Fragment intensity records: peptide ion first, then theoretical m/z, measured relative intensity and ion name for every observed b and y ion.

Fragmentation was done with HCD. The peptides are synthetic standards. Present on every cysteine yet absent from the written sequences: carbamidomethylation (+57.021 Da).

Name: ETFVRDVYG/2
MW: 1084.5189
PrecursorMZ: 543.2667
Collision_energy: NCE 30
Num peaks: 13
231.098 205 b2
239.103 999 y2
374.685 24 b6²⁺
378.166 24 b3
424.219 36 b7²⁺
428.222 36 y7²⁺
609.299 373 y5
633.336 48 b5
708.367 349 y6
748.362 241 b6
847.431 710 b7
855.436 722 y7
956.484 60 y8

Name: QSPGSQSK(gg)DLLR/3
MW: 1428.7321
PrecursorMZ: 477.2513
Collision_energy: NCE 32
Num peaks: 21
175.119 260 y1
216.098 180 b2
288.203 240 y2
313.151 20 b3
370.172 150 b4
379.730 60 y5²⁺
401.287 430 y3
423.246 90 y6²⁺
457.204 80 b5
487.275 10 y7²⁺
516.314 999 y4
530.791 90 y8²⁺
559.302 100 y9²⁺
607.828 769 y10²⁺
651.344 50 y11²⁺
672.295 20 b7
758.452 170 y5
845.484 380 y6
973.543 50 y7
1060.575 70 y8
1117.596 150 y9

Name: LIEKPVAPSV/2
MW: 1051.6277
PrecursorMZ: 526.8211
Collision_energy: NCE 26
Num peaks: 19
118.086 100 y1
205.118 70 y2
227.175 390 b2
302.171 999 y3
356.218 70 b3
373.208 110 y4
376.239 30 b7²⁺
424.766 170 b8²⁺
468.282 70 b9²⁺
470.279 40 y9²⁺
484.313 40 b4
569.329 110 y6
581.366 10 b5
680.434 100 b6
697.424 100 y7
751.471 869 b7
826.467 689 y8
935.556 110 b9
939.551 70 y9

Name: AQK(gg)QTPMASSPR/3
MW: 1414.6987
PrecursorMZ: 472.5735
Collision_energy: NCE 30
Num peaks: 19
175.119 40 y1
200.103 130 b2
272.172 70 y2
285.653 10 b4²⁺
336.177 60 b5²⁺
359.204 110 y3
373.187 430 y7²⁺
384.704 40 b6²⁺
423.711 30 y8²⁺
442.241 100 b3
446.236 470 y4
517.273 999 y5
570.299 70 b4
608.809 50 y10²⁺
648.313 519 y6
671.347 160 b5
745.366 629 y7
846.414 50 y8
899.440 10 b7

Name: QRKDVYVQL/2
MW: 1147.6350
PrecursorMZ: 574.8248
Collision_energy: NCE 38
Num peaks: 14
132.102 200 y1
260.160 180 y2
264.648 50 b4²⁺
285.167 100 b2
314.182 50 b5²⁺
395.714 150 b6²⁺
413.262 70 b3
445.248 40 b7²⁺
509.277 20 b8²⁺
528.289 909 b4
627.357 619 b5
790.421 999 b6
889.489 480 b7
1017.548 90 b8

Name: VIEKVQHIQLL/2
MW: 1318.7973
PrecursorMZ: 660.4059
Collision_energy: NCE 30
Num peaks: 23
132.102 410 y1
213.160 589 b2
245.186 270 y2
342.202 130 b3
373.245 140 y3
417.745 320 b7²⁺
470.297 50 b4
474.287 170 b8²⁺
489.808 70 y8²⁺
538.317 999 b9²⁺
554.330 150 y9²⁺
569.366 130 b5
594.859 400 b10²⁺
610.872 130 y10²⁺
623.388 190 y5
697.424 120 b6
751.446 90 y6
834.483 280 b7
850.515 100 y7
947.567 380 b8
978.609 100 y8
1075.626 140 b9
1107.652 300 y9

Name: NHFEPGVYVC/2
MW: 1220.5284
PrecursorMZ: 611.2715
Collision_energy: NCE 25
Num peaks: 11
179.048 999 y1
252.109 70 b2
278.117 500 y2
391.185 90 b7²⁺
441.180 220 y3
472.717 120 b8²⁺
528.220 310 b4
694.323 140 y6
781.363 739 b7
944.426 989 b8
1043.495 649 b9

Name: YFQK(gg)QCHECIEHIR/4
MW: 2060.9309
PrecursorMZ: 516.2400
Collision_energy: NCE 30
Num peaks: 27
175.119 210 y1
213.135 120 y3²⁺
277.656 40 y4²⁺
288.203 200 y2
311.139 320 b2
365.178 40 y8³⁺
414.213 120 y6²⁺
418.522 50 y9³⁺
425.262 470 y3
439.198 70 b3
461.208 140 y10³⁺
478.735 170 y7²⁺
541.921 420 y11³⁺
547.264 340 y8²⁺
554.305 340 y4
584.607 430 y12³⁺
618.267 70 b8²⁺
627.279 430 y9²⁺
633.630 999 y13³⁺
667.389 180 y5
691.309 300 y10²⁺
698.282 70 b9²⁺
812.378 619 y11²⁺
827.419 290 y6
876.407 70 y12²⁺
956.462 170 y7
1093.521 30 y8

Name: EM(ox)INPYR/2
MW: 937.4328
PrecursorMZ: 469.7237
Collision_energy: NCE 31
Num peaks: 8
175.119 180 y1
277.085 150 b2
338.182 40 y2
390.169 20 b3
435.235 999 y3
549.278 699 y4
662.362 709 y5
809.397 20 y6